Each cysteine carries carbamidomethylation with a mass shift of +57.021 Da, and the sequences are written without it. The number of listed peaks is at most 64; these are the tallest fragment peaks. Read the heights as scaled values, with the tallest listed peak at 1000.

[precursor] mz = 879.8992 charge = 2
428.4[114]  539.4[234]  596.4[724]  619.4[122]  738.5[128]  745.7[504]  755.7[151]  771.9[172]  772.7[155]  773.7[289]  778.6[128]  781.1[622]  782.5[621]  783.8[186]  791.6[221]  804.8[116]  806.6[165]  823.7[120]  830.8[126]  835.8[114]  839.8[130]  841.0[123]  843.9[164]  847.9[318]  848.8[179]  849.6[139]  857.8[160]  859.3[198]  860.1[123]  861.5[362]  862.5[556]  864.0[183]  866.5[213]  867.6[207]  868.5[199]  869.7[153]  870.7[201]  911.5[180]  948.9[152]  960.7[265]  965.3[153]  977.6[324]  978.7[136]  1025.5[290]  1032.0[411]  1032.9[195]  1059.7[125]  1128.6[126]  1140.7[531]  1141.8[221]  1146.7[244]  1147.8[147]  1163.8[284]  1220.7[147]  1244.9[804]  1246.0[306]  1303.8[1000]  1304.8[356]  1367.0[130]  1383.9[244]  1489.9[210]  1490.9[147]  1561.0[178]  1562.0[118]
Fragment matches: 539.4 -> y4; 596.4 -> y5; 782.5 -> y6; 911.5 -> y7; 1025.5 -> y8; 1140.7 -> y9; 1303.8 -> y10; 1489.9 -> y11; 745.7 -> y11^2; 1561.0 -> y12; 781.1 -> y12^2; 619.4 -> b5; 977.6 -> b8; 1163.8 -> b9; 1220.7 -> b10; 1383.9 -> b11; 1146.7 -> b9-NH3; 428.4 -> a4; 978.7 -> b8 isotope; 1141.8 -> y9 isotope; 1147.8 -> b9-NH3 isotope; 1304.8 -> y10 isotope; 1490.9 -> y11 isotope; 1562.0 -> y12 isotope
Top hit: VVAWYDNEWGYSNR
Chance of being right: 0.99
Modifications: none | Monoisotopic mass: 1757.7798 Da | Precursor mass error: +2.3 ppm | Matched intensity: 48% | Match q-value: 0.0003 | Order not shown by the fragments: S12-R14

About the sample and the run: This one is from Selaginella moellendorffii. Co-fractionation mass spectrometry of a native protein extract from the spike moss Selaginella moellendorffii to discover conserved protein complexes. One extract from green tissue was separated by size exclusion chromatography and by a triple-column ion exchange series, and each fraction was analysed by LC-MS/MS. Recorded for this sample: run type: fraction series; material: green tissue; extract: native protein extract, size exclusion chromatography; fraction: SEC fraction 30. The digest was prepared with trypsin. The instrument was Orbitrap Fusion Lumos. Fragment tolerance: 0.5 m/z.